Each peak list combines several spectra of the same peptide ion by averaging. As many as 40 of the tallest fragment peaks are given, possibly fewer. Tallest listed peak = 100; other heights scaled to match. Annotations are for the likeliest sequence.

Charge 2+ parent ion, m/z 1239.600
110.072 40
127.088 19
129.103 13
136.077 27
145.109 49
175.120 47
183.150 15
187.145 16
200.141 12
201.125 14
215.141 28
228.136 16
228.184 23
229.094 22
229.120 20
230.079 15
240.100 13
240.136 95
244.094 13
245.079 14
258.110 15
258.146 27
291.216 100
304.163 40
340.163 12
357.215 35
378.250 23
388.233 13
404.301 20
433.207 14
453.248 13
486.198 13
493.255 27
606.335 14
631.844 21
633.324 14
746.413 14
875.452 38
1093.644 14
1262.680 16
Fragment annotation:
* 291.216 = y1 +K[iTRAQ4plex]
* 378.250 = y2 +S
* 606.335 = y4 +NN
* 493.255 = b3 +[iTRAQ4plex]-AYN
* 136.077 = imm Y
* 145.109 = intact tag
What it could be:
#1 [iTRAQ4plex]-AYNFNSNDLLENWFNNSK[iTRAQ4plex]: 60%
#2 other: 40%

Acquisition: The sample comes from Plasmodium falciparum. Tandem mass spectra were obtained by HCD.